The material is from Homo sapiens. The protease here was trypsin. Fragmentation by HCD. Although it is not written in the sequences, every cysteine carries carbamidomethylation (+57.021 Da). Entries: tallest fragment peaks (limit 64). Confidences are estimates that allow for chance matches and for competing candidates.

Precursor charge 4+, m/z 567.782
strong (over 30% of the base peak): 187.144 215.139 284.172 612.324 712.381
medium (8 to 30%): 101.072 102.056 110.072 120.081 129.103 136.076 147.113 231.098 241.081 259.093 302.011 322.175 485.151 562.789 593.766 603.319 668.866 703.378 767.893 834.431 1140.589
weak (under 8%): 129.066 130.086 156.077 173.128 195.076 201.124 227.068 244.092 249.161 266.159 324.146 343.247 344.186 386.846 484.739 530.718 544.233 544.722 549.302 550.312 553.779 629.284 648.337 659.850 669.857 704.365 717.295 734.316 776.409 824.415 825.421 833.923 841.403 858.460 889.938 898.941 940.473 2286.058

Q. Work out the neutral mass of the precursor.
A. Computed: 2267.099 Da. Method: (m/z − 1.00728) × 4.

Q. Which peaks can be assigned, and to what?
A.
m/z 147.11: y1
m/z 284.17: y2
m/z 629.28: y5
m/z 484.74: y8^2+
m/z 562.79: y9^2+
m/z 612.32: y10^2+
m/z 668.87: y11^2+
m/z 712.38: y12^2+
m/z 776.41: y13^2+
m/z 833.92: y14^2+
m/z 215.14: b2
m/z 344.19: b3
m/z 717.30: b6
m/z 129.10: y1-H2O
m/z 130.09: y1-NH3
m/z 266.16: y2-H2O
m/z 553.78: y9-H2O^2+
m/z 603.32: y10-H2O^2+
m/z 703.38: y12-H2O^2+
m/z 767.89: y13-NH3^2+
m/z 889.94: y15-NH3^2+
m/z 187.14: a2
m/z 173.13: int SI-CO
m/z 201.12: int SI
m/z 231.10: int ET
m/z 241.08: int EE-H2O
m/z 244.09: int DQ
m/z 259.09: int EE
m/z 101.07: imm Q
m/z 102.06: imm E
m/z 110.07: imm H
m/z 834.43: y14^2+ 13C

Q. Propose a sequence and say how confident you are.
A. TLEEEDQSIVRPLETEN(+0.98)HK - 0.95

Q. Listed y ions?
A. y1, y2, y5, y8, y9, y10, y11, y12, y13 and y14.

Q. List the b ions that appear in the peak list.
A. b2, b3 and b6.

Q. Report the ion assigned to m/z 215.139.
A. Assignment for m/z 215.139: b2, i.e. the first 2 residues (TL), charge 1+.